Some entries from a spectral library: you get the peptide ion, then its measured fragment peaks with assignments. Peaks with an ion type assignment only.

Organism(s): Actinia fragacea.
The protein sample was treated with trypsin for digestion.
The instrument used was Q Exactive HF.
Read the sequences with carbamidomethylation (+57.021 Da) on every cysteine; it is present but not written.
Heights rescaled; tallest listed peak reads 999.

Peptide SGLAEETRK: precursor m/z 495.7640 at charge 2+
```text
102.06 49 "E immonium"
112.09 30 "R-17 immonium"
129.10 300 "y1-18"
130.09 71 "y1-17"
143.12 42 "GL-28 internal"
145.06 111 "b2"
147.11 125 "y1"
157.13 67 "LA-28 internal"
171.11 76 "GL internal"
173.09 31 "AE-28 internal"
185.13 64 "LA internal"
201.09 56 "AE internal"
230.15 50 "a3"
240.13 35 "b3-18"
242.15 30 "GLA internal"
258.14 446 "b3"
258.16 46 "TR internal"
301.19 44 "a4"
322.67 42 "y5-18^2"
329.18 52 "b4"
331.68 48 "y5^2"
367.19 187 "y6^2"
404.26 193 "y3"
414.73 31 "y7-18^2"
423.74 132 "y7^2"
452.25 106 "y8^2"
486.76 44 "prec-18^2"
515.29 39 "y4-18"
533.30 294 "y4"
644.34 52 "y5-18"
662.35 636 "y5"
715.37 61 "y6-18"
733.38 999 "y6"
846.46 91 "y7"
```
P(correct): 99%

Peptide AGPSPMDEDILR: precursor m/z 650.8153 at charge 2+
```text
102.05 53 "E immonium"
129.07 50 "b2"
155.08 65 "GP internal"
157.10 161 "PS-28 internal"
167.08 104 "PS-18 internal"
175.12 153 "y1"
185.09 170 "PS internal"
226.12 60 "b3"
242.11 93 "GPS internal"
295.14 69 "b4-18"
313.15 75 "b4"
401.29 55 "y3"
494.74 320 "y8^2"
529.25 75 "y9-18^2"
586.78 77 "y10^2"
645.36 115 "y5"
760.38 164 "y6"
891.42 179 "y7"
988.47 999 "y8"
1058.48 50 "y9-17"
1075.50 254 "y9"
```
P(correct): 99%